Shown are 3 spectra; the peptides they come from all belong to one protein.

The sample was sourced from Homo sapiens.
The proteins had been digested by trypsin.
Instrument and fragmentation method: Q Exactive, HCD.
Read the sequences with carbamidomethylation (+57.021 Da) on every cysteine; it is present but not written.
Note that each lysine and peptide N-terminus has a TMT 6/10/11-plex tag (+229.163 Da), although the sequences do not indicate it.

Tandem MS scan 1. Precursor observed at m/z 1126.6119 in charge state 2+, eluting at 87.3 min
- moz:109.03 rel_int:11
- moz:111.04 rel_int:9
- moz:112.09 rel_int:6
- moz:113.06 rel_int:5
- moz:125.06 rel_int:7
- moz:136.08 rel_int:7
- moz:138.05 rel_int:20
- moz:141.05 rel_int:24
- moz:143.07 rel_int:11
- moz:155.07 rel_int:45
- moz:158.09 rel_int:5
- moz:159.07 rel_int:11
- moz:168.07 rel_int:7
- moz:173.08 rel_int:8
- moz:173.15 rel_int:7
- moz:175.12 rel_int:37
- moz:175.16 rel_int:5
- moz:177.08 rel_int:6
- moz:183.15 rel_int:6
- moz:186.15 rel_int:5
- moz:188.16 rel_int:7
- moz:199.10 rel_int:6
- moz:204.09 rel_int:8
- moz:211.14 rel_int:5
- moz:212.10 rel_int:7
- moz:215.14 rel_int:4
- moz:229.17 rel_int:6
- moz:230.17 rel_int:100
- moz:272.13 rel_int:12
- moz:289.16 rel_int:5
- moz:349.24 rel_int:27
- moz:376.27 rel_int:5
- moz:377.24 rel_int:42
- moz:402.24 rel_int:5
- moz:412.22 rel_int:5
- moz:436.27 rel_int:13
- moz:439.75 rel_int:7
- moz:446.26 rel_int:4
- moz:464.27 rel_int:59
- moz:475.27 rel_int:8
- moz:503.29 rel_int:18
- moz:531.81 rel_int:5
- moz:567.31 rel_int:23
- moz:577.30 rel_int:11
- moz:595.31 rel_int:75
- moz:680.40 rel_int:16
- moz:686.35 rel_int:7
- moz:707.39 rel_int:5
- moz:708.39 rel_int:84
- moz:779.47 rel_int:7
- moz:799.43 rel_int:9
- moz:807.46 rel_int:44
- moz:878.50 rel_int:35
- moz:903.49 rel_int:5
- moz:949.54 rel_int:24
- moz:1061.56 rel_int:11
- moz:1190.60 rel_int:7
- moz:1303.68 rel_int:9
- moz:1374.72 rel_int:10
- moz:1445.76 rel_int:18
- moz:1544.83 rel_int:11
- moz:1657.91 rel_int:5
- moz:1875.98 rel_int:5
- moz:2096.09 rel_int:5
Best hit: FSMLVAAIQ[Deamidated]SAGLTETLNR - 0.99
Peaks accounted for:
- moz:109.03 rel_int:11 assignment:none
- moz:111.04 rel_int:9 assignment:none
- moz:112.09 rel_int:6 assignment:R-NH3 immonium
- moz:113.06 rel_int:5 assignment:none
- moz:125.06 rel_int:7 assignment:none
- moz:136.08 rel_int:7 assignment:none
- moz:138.05 rel_int:20 assignment:none
- moz:141.05 rel_int:24 assignment:none
- moz:143.07 rel_int:11 assignment:none
- moz:155.07 rel_int:45 assignment:none
- moz:158.09 rel_int:5 assignment:y1-NH3
- moz:159.07 rel_int:11 assignment:none
- moz:168.07 rel_int:7 assignment:none
- moz:173.08 rel_int:8 assignment:none
- moz:173.15 rel_int:7 assignment:none
- moz:175.12 rel_int:37 assignment:y1
- moz:175.16 rel_int:5 assignment:none
- moz:177.08 rel_int:6 assignment:none
- moz:183.15 rel_int:6 assignment:none
- moz:186.15 rel_int:5 assignment:none
- moz:188.16 rel_int:7 assignment:none
- moz:199.10 rel_int:6 assignment:none
- moz:204.09 rel_int:8 assignment:none
- moz:211.14 rel_int:5 assignment:none
- moz:212.10 rel_int:7 assignment:none
- moz:215.14 rel_int:4 assignment:int. LT
- moz:229.17 rel_int:6 assignment:none
- moz:230.17 rel_int:100 assignment:whole tag
- moz:272.13 rel_int:12 assignment:y2-NH3
- moz:289.16 rel_int:5 assignment:y2
- moz:349.24 rel_int:27 assignment:a1
- moz:376.27 rel_int:5 assignment:none
- moz:377.24 rel_int:42 assignment:b1
- moz:402.24 rel_int:5 assignment:y3
- moz:412.22 rel_int:5 assignment:none
- moz:436.27 rel_int:13 assignment:a2
- moz:439.75 rel_int:7 assignment:none
- moz:446.26 rel_int:4 assignment:b2-H2O
- moz:464.27 rel_int:59 assignment:b2
- moz:475.27 rel_int:8 assignment:none
- moz:503.29 rel_int:18 assignment:y4
- moz:531.81 rel_int:5 assignment:none
- moz:567.31 rel_int:23 assignment:a3
- moz:577.30 rel_int:11 assignment:b3-H2O
- moz:595.31 rel_int:75 assignment:b3
- moz:680.40 rel_int:16 assignment:a4
- moz:686.35 rel_int:7 assignment:none
- moz:707.39 rel_int:5 assignment:none
- moz:708.39 rel_int:84 assignment:b4
- moz:779.47 rel_int:7 assignment:a5
- moz:799.43 rel_int:9 assignment:none
- moz:807.46 rel_int:44 assignment:b5
- moz:878.50 rel_int:35 assignment:b6
- moz:903.49 rel_int:5 assignment:y8
- moz:949.54 rel_int:24 assignment:b7
- moz:1061.56 rel_int:11 assignment:y10
- moz:1190.60 rel_int:7 assignment:y11
- moz:1303.68 rel_int:9 assignment:y12
- moz:1374.72 rel_int:10 assignment:y13
- moz:1445.76 rel_int:18 assignment:y14
- moz:1544.83 rel_int:11 assignment:y15
- moz:1657.91 rel_int:5 assignment:y16
- moz:1875.98 rel_int:5 assignment:y18
- moz:2096.09 rel_int:5 assignment:none

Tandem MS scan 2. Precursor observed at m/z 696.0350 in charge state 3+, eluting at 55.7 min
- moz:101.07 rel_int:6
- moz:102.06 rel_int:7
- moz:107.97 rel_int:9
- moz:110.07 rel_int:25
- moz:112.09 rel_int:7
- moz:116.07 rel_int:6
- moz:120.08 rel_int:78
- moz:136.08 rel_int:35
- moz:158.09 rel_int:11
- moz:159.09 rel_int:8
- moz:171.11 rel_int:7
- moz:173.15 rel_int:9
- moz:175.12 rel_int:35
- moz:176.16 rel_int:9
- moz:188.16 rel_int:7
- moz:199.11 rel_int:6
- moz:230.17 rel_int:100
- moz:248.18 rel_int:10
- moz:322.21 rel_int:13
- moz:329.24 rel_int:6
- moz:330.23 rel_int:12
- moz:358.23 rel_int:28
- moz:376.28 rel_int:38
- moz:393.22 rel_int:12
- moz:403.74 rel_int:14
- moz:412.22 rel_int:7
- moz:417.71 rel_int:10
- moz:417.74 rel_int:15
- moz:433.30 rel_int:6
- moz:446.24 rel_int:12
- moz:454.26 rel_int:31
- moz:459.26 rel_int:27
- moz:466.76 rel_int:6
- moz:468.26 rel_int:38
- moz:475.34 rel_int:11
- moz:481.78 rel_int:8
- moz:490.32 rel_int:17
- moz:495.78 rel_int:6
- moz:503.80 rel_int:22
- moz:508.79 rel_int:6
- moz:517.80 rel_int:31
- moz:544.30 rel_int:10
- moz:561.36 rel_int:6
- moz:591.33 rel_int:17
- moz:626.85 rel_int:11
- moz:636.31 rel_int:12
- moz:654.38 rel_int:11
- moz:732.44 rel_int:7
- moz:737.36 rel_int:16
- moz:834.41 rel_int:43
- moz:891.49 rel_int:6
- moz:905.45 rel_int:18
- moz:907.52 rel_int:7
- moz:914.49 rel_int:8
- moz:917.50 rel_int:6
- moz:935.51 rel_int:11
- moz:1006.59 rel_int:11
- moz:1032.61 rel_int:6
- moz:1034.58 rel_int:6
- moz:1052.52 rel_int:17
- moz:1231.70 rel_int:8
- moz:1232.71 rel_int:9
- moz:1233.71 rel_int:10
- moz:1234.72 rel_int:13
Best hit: REGVYTVFAPTNEAFR - 0.99
Peaks accounted for:
- moz:101.07 rel_int:6 assignment:none
- moz:102.06 rel_int:7 assignment:E immonium
- moz:107.97 rel_int:9 assignment:none
- moz:110.07 rel_int:25 assignment:none
- moz:112.09 rel_int:7 assignment:R-NH3 immonium
- moz:116.07 rel_int:6 assignment:none
- moz:120.08 rel_int:78 assignment:F immonium
- moz:136.08 rel_int:35 assignment:Y immonium
- moz:158.09 rel_int:11 assignment:y1-NH3
- moz:159.09 rel_int:8 assignment:none
- moz:171.11 rel_int:7 assignment:int. PT-CO
- moz:173.15 rel_int:9 assignment:none
- moz:175.12 rel_int:35 assignment:y1
- moz:176.16 rel_int:9 assignment:none
- moz:188.16 rel_int:7 assignment:none
- moz:199.11 rel_int:6 assignment:int. PT
- moz:230.17 rel_int:100 assignment:whole tag
- moz:248.18 rel_int:10 assignment:none
- moz:322.21 rel_int:13 assignment:none
- moz:329.24 rel_int:6 assignment:none
- moz:330.23 rel_int:12 assignment:none
- moz:358.23 rel_int:28 assignment:none
- moz:376.28 rel_int:38 assignment:none
- moz:393.22 rel_int:12 assignment:y3
- moz:403.74 rel_int:14 assignment:none
- moz:412.22 rel_int:7 assignment:none
- moz:417.71 rel_int:10 assignment:y7(2+)
- moz:417.74 rel_int:15 assignment:b5(2+)
- moz:433.30 rel_int:6 assignment:none
- moz:446.24 rel_int:12 assignment:none
- moz:454.26 rel_int:31 assignment:none
- moz:459.26 rel_int:27 assignment:b6-H2O(2+)
- moz:466.76 rel_int:6 assignment:none
- moz:468.26 rel_int:38 assignment:b6(2+)
- moz:475.34 rel_int:11 assignment:none
- moz:481.78 rel_int:8 assignment:none
- moz:490.32 rel_int:17 assignment:none
- moz:495.78 rel_int:6 assignment:none
- moz:503.80 rel_int:22 assignment:none
- moz:508.79 rel_int:6 assignment:b7-H2O(2+)
- moz:517.80 rel_int:31 assignment:b7(2+)
- moz:544.30 rel_int:10 assignment:none
- moz:561.36 rel_int:6 assignment:none
- moz:591.33 rel_int:17 assignment:b8(2+)
- moz:626.85 rel_int:11 assignment:b9(2+)
- moz:636.31 rel_int:12 assignment:y5
- moz:654.38 rel_int:11 assignment:b4-NH3
- moz:732.44 rel_int:7 assignment:none
- moz:737.36 rel_int:16 assignment:y6
- moz:834.41 rel_int:43 assignment:y7
- moz:891.49 rel_int:6 assignment:none
- moz:905.45 rel_int:18 assignment:y8
- moz:907.52 rel_int:7 assignment:a6
- moz:914.49 rel_int:8 assignment:none
- moz:917.50 rel_int:6 assignment:b6-H2O
- moz:935.51 rel_int:11 assignment:b6
- moz:1006.59 rel_int:11 assignment:a7
- moz:1032.61 rel_int:6 assignment:none
- moz:1034.58 rel_int:6 assignment:b7
- moz:1052.52 rel_int:17 assignment:y9
- moz:1231.70 rel_int:8 assignment:none
- moz:1232.71 rel_int:9 assignment:none
- moz:1233.71 rel_int:10 assignment:none
- moz:1234.72 rel_int:13 assignment:none

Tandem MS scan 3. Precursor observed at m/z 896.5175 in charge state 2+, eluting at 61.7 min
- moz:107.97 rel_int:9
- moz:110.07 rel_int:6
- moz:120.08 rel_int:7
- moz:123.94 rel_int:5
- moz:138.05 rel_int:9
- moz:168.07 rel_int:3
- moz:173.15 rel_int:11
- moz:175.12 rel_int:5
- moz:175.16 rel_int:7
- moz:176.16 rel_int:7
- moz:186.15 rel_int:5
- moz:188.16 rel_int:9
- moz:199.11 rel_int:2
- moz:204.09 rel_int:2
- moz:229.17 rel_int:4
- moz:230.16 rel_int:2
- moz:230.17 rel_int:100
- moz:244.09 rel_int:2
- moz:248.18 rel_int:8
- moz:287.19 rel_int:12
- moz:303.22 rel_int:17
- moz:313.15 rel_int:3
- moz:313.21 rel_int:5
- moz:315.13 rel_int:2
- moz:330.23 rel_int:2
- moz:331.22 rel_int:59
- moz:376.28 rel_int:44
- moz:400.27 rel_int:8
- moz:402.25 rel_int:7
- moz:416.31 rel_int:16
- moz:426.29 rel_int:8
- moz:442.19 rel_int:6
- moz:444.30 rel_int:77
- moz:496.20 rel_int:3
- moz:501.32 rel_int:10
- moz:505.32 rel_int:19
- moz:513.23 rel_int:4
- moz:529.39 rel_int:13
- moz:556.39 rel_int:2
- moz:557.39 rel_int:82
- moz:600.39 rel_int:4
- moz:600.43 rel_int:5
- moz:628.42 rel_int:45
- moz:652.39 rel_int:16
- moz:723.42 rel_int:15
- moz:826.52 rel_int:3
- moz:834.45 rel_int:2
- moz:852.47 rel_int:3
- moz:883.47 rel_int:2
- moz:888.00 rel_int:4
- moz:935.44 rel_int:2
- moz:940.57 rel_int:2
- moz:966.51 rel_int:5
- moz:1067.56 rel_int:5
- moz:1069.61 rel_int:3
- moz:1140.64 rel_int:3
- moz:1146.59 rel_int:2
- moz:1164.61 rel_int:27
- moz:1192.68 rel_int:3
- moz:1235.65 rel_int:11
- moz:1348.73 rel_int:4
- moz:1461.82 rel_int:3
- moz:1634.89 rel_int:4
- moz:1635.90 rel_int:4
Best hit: TLLAPTNEAFEK - 0.99
Peaks accounted for:
- moz:107.97 rel_int:9 assignment:none
- moz:110.07 rel_int:6 assignment:none
- moz:120.08 rel_int:7 assignment:F immonium
- moz:123.94 rel_int:5 assignment:none
- moz:138.05 rel_int:9 assignment:none
- moz:168.07 rel_int:3 assignment:none
- moz:173.15 rel_int:11 assignment:none
- moz:175.12 rel_int:5 assignment:none
- moz:175.16 rel_int:7 assignment:none
- moz:176.16 rel_int:7 assignment:none
- moz:186.15 rel_int:5 assignment:none
- moz:188.16 rel_int:9 assignment:none
- moz:199.11 rel_int:2 assignment:int. PT
- moz:204.09 rel_int:2 assignment:none
- moz:229.17 rel_int:4 assignment:none
- moz:230.16 rel_int:2 assignment:none
- moz:230.17 rel_int:100 assignment:whole tag
- moz:244.09 rel_int:2 assignment:int. NE
- moz:248.18 rel_int:8 assignment:none
- moz:287.19 rel_int:12 assignment:none
- moz:303.22 rel_int:17 assignment:a1
- moz:313.15 rel_int:3 assignment:int. PTN
- moz:313.21 rel_int:5 assignment:none
- moz:315.13 rel_int:2 assignment:int. NEA
- moz:330.23 rel_int:2 assignment:none
- moz:331.22 rel_int:59 assignment:b1
- moz:376.28 rel_int:44 assignment:y1
- moz:400.27 rel_int:8 assignment:none
- moz:402.25 rel_int:7 assignment:none
- moz:416.31 rel_int:16 assignment:a2
- moz:426.29 rel_int:8 assignment:b2-H2O
- moz:442.19 rel_int:6 assignment:int. PTNE
- moz:444.30 rel_int:77 assignment:b2
- moz:496.20 rel_int:3 assignment:none
- moz:501.32 rel_int:10 assignment:none
- moz:505.32 rel_int:19 assignment:y2
- moz:513.23 rel_int:4 assignment:int. PTNEA
- moz:529.39 rel_int:13 assignment:a3
- moz:556.39 rel_int:2 assignment:none
- moz:557.39 rel_int:82 assignment:b3
- moz:600.39 rel_int:4 assignment:none
- moz:600.43 rel_int:5 assignment:a4
- moz:628.42 rel_int:45 assignment:b4
- moz:652.39 rel_int:16 assignment:y3
- moz:723.42 rel_int:15 assignment:y4
- moz:826.52 rel_int:3 assignment:b6
- moz:834.45 rel_int:2 assignment:y5-H2O
- moz:852.47 rel_int:3 assignment:y5
- moz:883.47 rel_int:2 assignment:none
- moz:888.00 rel_int:4 assignment:parent-NH3(2+)
- moz:935.44 rel_int:2 assignment:none
- moz:940.57 rel_int:2 assignment:b7
- moz:966.51 rel_int:5 assignment:y6
- moz:1067.56 rel_int:5 assignment:y7
- moz:1069.61 rel_int:3 assignment:b8
- moz:1140.64 rel_int:3 assignment:b9
- moz:1146.59 rel_int:2 assignment:y8-H2O
- moz:1164.61 rel_int:27 assignment:y8
- moz:1192.68 rel_int:3 assignment:none
- moz:1235.65 rel_int:11 assignment:y9
- moz:1348.73 rel_int:4 assignment:y10
- moz:1461.82 rel_int:3 assignment:y11
- moz:1634.89 rel_int:4 assignment:none
- moz:1635.90 rel_int:4 assignment:none

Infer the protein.
Transforming growth factor-beta-induced protein ig-h3 (TGFBI, Q15582).

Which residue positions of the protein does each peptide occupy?
TLLAPTNEAFEK (276-287), FSMLVAAIQSAGLTETLNR (515-533), REGVYTVFAPTNEAFR (533-548).

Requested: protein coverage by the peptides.
7% coverage, from 46 of 683 residues.